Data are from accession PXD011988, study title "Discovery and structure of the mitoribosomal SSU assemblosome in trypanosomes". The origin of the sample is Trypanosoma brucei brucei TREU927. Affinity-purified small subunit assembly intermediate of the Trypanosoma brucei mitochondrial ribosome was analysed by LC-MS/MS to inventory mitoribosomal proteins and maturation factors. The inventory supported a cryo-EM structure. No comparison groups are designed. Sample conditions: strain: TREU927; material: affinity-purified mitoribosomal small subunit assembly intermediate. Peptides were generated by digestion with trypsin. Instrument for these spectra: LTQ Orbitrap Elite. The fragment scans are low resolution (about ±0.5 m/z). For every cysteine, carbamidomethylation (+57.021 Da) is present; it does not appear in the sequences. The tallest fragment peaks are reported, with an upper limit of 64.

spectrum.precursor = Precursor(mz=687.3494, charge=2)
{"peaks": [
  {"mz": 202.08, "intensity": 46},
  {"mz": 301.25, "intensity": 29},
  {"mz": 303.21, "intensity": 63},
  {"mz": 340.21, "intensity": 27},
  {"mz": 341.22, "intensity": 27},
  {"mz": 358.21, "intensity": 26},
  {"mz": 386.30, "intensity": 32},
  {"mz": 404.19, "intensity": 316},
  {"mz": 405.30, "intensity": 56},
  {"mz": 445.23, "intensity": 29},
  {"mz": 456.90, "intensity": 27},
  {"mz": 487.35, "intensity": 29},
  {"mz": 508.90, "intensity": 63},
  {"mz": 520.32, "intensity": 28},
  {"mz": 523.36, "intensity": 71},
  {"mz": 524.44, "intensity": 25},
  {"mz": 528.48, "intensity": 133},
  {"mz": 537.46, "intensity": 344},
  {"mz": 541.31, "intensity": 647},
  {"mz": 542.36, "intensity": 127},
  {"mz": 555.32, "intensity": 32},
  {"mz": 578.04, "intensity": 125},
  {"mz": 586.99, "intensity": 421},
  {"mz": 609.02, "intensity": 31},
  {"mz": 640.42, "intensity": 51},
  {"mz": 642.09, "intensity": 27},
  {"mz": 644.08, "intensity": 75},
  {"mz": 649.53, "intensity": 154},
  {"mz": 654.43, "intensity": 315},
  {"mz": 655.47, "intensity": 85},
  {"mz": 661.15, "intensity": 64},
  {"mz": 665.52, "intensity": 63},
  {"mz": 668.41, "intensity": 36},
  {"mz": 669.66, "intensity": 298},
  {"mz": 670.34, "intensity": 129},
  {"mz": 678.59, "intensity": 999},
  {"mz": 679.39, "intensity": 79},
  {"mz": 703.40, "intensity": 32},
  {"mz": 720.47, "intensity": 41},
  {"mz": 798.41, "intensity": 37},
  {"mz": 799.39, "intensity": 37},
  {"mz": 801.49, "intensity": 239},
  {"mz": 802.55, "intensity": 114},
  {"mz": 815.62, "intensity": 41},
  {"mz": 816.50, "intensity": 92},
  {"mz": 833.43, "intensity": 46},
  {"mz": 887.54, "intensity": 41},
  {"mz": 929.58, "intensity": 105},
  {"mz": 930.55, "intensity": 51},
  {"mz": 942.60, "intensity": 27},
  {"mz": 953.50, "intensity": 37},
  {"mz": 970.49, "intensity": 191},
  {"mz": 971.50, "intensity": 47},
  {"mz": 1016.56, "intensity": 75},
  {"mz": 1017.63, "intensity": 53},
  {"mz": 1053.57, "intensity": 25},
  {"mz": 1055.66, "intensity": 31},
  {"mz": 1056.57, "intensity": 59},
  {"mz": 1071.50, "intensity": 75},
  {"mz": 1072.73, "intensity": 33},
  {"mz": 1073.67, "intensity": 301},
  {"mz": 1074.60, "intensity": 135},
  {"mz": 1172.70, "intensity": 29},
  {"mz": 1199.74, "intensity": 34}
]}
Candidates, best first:
1. SNVGSQFLHTQR | 99%
Theoretical neutral mass: 1372.6848 Da; Error: -0.4 ppm; Share of listed intensity explained: 82%; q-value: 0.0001; Source protein: Ribosomal protein L22p/L17e (Tb07.13M20.680, Q57Y86); Location: 18-29; Organism: Trypanosoma brucei
Matched peaks: 202.08 (b2+); 301.25 (b3+); 303.21 (y2+); 340.21 (b4-H2O+); 341.22 (b4-NH3+); 358.21 (b4+); 386.30 (y3-H2O+); 404.19 (y3+); 405.30 (y3+ iso1); 445.23 (b5+); 508.90 (y8++); 523.36 (y4-H2O+); 524.44 (y4-H2O+ iso1); 528.48 (y9-H2O++); 537.46 (y9++); 541.31 (y4+); 542.36 (y4+ iso1); 555.32 (b6-H2O+); 578.04 (y10-H2O++); 586.99 (y10++); 654.43 (y5+); 655.47 (y5+ iso1); 678.59 (precursor-H2O++); 703.40 (b7-NH3+); 720.47 (b7+); 801.49 (y6+); 802.55 (y6+ iso1); 816.50 (b8-NH3+); 833.43 (b8+); 929.58 (y7+); 930.55 (y7+ iso1); 953.50 (b9-NH3+); 970.49 (b9+); 971.50 (b9+ iso1); 1016.56 (y8+); 1017.63 (y8+ iso1); 1053.57 (b10-H2O+); 1055.66 (y9-H2O+); 1056.57 (y9-NH3+); 1071.50 (b10+); 1073.67 (y9+); 1074.60 (y9+ iso1); 1172.70 (y10+); 1199.74 (b11+)